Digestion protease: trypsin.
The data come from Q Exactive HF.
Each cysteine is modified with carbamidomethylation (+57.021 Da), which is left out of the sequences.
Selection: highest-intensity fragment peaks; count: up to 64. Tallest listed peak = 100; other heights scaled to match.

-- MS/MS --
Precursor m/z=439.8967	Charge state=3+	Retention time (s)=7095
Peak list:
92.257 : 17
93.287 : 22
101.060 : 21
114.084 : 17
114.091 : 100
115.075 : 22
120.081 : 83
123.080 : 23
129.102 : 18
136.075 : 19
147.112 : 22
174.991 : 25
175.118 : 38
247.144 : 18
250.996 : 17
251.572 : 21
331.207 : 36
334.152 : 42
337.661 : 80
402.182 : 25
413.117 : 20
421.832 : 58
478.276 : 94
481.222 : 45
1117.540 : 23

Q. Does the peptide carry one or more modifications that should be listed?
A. Negative.

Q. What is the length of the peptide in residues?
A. Number of residues: 10.

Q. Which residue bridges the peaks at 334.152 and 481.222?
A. The gap equals 147.070 and corresponds to phenylalanine (F), which has a residue mass of 147.068.

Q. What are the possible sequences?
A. FWFYPVFVGR (0.99)

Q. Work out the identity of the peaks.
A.
m/z 175.118: y1
m/z 331.207: y3
m/z 478.276: y4
m/z 334.152: b2
m/z 481.222: b3
m/z 120.081: F immonium
m/z 136.075: Y immonium

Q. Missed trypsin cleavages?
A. None were missed.